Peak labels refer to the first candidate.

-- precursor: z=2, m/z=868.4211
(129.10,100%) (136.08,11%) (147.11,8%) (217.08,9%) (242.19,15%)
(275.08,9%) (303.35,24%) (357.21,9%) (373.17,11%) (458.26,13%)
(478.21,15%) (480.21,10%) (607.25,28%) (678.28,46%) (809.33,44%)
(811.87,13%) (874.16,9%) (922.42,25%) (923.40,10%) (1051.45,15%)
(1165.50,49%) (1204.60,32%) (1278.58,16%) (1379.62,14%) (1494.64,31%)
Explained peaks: 129.10 y1-18, 1165.50 y10, 678.28 y6, 809.33 y7, 1494.64 y13, 607.25 y5, 922.42 y8, 1278.58 y11, 242.19 b2, 1051.45 y9, 478.21 y4, 1379.62 y12, 811.87 y14^2+, 458.26 b4, 217.08 internal DT, 275.08 internal NC[Carbamidomethyl], 357.21 b3, 147.11 y1
Leading candidate: LKDTLNEIMAENC[Carbamidomethyl]GK (0.99)
Chemical formula: C71H122N20O26S2
Theoretical neutral mass: 1734.8281 Da
Matched intensity: 81%
Bond coverage: 12 of 14
Order not fixed by the main ion series: N12-G14

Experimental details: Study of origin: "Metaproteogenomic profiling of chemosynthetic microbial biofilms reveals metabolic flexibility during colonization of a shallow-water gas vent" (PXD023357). Sample details: organism: microbial mat metagenome (Epsilon- and Gammaproteobacteria); material: filamentous microbial biofilm; setting: shallow-water marine gas vent, about 3 m depth; extract: total protein, Laemmli buffer and urea, in-gel trypsin digest; method: label-free nanoLC-MS/MS, C18, Q Exactive HF, data-dependent acquisition. The protease used was trypsin.